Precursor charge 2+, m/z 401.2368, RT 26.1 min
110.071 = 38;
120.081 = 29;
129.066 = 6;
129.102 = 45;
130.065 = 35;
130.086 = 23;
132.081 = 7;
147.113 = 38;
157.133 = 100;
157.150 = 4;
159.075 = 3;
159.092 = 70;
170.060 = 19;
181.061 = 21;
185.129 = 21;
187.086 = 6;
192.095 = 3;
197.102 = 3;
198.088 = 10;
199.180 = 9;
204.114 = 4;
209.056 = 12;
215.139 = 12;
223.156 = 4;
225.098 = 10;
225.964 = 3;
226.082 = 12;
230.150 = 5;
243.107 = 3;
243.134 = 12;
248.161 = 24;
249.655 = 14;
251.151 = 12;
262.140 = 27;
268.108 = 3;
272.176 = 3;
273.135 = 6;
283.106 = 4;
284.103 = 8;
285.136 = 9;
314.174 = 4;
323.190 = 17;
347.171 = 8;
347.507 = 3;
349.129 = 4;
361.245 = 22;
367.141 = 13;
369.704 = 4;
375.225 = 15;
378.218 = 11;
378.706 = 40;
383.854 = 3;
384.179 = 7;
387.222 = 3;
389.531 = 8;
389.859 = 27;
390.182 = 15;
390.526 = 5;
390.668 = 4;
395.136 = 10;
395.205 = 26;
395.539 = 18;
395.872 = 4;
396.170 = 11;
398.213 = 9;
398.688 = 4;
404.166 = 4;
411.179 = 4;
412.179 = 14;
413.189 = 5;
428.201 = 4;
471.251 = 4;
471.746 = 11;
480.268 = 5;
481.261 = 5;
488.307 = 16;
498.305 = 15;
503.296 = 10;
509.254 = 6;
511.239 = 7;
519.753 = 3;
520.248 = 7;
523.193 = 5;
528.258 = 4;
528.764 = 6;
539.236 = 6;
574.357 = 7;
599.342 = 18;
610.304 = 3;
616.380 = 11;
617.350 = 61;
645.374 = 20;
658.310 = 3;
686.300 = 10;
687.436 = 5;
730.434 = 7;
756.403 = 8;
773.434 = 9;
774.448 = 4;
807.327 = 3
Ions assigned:
  147.113 y1
  262.140 y2
  375.225 y3
  488.307 y4
  617.350 y5
  730.434 y6
  185.129 b2
  314.174 b3
  129.102 y1-H2O
  130.086 y1-NH3
  599.342 y5-H2O
  157.133 a2
Top candidate: AIELLDK
How sure: good
Other contenders: none
Monoisotopic mass: 800.4644 Da | Matched intensity: 29% | Cleavages seen: 6 of 6 | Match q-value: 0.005 | Order taken from the database: none
Apparently also in the isolation window: QNWQFHLTK (3+), giving b2 243.107, y2 248.161, y3 361.245, y4 498.305, y5 645.374, y6 773.434

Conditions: The specimen is from Scophthalmus maximus. The peptides come from proteins digested with trypsin. MS2 spectra: HCD, acquired on Q Exactive HF.